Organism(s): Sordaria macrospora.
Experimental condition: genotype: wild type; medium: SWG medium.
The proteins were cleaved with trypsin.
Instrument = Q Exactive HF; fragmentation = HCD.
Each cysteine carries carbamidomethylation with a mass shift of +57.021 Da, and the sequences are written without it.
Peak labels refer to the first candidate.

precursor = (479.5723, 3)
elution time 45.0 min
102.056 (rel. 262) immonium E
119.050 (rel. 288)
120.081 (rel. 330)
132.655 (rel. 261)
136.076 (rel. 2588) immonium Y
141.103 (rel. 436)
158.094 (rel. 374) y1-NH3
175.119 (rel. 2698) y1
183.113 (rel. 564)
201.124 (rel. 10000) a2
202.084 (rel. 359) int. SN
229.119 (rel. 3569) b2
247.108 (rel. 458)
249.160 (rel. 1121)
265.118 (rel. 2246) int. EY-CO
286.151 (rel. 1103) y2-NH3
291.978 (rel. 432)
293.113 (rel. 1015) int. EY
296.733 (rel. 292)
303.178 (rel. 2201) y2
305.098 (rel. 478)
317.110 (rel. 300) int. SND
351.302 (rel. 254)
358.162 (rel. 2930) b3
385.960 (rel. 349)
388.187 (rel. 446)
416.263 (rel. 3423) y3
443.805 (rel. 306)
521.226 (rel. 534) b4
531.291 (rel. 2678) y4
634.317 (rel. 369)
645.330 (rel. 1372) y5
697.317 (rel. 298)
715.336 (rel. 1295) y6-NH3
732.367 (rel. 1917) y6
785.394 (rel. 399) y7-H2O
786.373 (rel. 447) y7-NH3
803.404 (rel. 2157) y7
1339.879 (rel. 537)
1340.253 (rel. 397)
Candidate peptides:
* DLEYLASNDLQR - 0.99
Modifications: none | Formula: C61H97N17O23 | Precursor error: +0.5 ppm | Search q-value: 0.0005 | Source protein: Coatomer subunit alpha (SMACR_03535, A0A8S8ZZB5) | Protein positions: 999-1010 | Taxon: Sordaria macrospora